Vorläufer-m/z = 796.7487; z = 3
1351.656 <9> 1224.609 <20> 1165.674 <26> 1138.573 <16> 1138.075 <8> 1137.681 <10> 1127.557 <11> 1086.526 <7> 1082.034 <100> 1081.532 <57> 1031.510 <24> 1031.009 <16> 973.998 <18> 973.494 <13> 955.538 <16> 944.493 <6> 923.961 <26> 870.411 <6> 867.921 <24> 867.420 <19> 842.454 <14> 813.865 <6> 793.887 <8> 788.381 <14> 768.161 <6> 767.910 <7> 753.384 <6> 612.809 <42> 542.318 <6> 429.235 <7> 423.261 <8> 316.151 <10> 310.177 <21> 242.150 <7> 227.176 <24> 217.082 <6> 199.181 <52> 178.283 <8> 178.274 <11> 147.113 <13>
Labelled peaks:
ion	m/z
y1 +K	147.113
y2 +Y	310.177
y3 +L	423.261
y12(2+)	793.887
y13(2+) +F	867.420
y14(2+) +L	923.961
y15(2+) +V	973.494
y16(2+) +D	1031.009
y17(2+) +T	1081.532
y18(2+) +L	1138.075
b2 +IL	227.176
b5 +TDV	542.318
b8-H2O	944.493
b17-NH3(2+)	1031.510
a2	199.181
int TD	217.082
int QL	242.150
int TDV	316.151
int LTDV	429.235
y13(2+)+i	867.921
y15(2+)+i	973.998
y17(2+)+i	1082.034
y18(2+)+i	1138.573
Rank 1: ILTDVLFC[Carbamidomethyl]YARENEQLLYK (0.99)
PTMs: carbamidomethylation on C8
Theoretical neutral mass: 2387.2195 Da
Error: +2.0 ppm
Intensity explained: 69%
Bond coverage: 10 of 18
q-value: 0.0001
Probable second peptide in the scan: LRC[Carbamidomethyl]LLADLPLPPELPGGDDLSK (3+, m/z 797.10): y8 788.381, b7 842.454, b8 955.538, y11 1127.557, b10 1165.674, y12 1224.609

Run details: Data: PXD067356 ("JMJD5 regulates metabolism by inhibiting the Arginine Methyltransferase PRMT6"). Species listed for the study: Homo sapiens and Mus musculus. Digestion: trypsin. Instrument: Orbitrap Fusion Lumos, HCD.